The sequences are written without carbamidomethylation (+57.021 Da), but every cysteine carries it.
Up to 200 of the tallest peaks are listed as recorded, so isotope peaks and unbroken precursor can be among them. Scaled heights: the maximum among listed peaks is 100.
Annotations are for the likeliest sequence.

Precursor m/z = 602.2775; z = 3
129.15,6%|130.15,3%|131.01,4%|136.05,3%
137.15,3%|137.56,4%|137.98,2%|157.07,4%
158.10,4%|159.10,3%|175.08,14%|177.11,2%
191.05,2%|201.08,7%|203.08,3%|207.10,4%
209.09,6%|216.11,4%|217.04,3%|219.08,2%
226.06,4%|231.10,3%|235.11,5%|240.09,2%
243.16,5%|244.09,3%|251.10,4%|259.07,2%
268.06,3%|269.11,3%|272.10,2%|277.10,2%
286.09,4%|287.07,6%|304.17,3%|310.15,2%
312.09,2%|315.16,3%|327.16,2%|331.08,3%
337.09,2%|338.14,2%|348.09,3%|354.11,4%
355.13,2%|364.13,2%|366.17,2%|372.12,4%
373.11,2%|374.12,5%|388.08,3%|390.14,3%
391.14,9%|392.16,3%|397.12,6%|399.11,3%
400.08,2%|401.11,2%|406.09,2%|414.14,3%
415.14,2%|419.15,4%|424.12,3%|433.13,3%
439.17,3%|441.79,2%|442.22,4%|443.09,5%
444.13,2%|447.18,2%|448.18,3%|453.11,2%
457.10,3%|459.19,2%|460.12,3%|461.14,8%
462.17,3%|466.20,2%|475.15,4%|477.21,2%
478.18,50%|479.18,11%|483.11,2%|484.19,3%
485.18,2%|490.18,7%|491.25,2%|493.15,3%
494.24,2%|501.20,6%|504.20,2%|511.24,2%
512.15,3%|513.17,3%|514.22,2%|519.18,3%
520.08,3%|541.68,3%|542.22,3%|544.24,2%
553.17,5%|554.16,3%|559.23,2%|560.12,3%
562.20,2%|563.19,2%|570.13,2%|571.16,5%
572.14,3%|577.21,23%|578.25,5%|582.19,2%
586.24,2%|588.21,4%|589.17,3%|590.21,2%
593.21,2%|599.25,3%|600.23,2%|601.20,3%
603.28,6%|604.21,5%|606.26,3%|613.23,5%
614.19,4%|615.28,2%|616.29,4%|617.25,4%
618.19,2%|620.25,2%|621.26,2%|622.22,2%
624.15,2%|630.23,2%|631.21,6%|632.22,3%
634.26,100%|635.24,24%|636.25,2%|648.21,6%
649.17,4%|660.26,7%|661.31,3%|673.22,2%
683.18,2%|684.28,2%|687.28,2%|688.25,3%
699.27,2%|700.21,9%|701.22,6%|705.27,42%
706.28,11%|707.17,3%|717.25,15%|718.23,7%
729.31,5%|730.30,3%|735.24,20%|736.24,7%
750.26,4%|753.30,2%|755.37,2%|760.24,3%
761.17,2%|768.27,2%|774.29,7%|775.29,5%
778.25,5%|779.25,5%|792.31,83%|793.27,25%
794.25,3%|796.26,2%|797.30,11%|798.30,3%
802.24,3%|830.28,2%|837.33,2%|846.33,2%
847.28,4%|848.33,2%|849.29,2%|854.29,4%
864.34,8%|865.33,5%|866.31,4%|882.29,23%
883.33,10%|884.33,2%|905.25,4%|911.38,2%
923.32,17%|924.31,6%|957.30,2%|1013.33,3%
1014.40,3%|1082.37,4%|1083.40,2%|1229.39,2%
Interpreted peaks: 634.26: y6 | 792.31: y8 | 478.18: y4 | 705.27: y7 | 793.27: y8+i | 635.24: y6+i | 882.29: b7 | 577.21: y5 | 735.24: b6 | 923.32: y9 | 717.25: y13^2 or b6-H2O | 175.08: y1 | 706.28: y7+i | 479.18: y4+i | 883.33: b7+i | 391.14: y3 | 461.14: y4-NH3 | 864.34: b7-H2O | 736.24: b6+i | 501.20: b4 | 924.31: y9+i | 648.21: b5 | 243.16: b2 | 578.25: y5+i | 372.12: b3 | 304.17: y2 | 1013.33: b8 | 392.16: y3+i | 1014.40: b8+i
Putative peptide: NKEEFSFMSAGVSSER (confidence 0.99)
Mods: none
Chemical formula: C76H117N21O28S
Calculated mass: 1803.8098 Da
Error: +0.5 ppm
Matched intensity: 50%
Bond coverage: 14 of 15
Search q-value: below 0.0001
Protein: ornithine cyclodeaminase (Tery_4659, Q10VU6)
Taxon: Trichodesmium erythraeum
Observed mass: 1803.811 Da
Residues whose order the peaks leave open: N1-K2

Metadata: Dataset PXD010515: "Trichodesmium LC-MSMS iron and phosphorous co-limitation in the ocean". Sample source (organism): Trichodesmium erythraeum IMS101. Proteins extracted, embedded in polyacrylamide tube gel, reduced, alkylated, trypsin digested, peptides extracted; label-free LC-MS/MS on Orbitrap Fusion. Sample conditions: strain: IMS101. Digestion enzyme: trypsin. Spectra were acquired on Orbitrap Fusion. Fragments were measured at unit resolution, so match them within 0.5 m/z.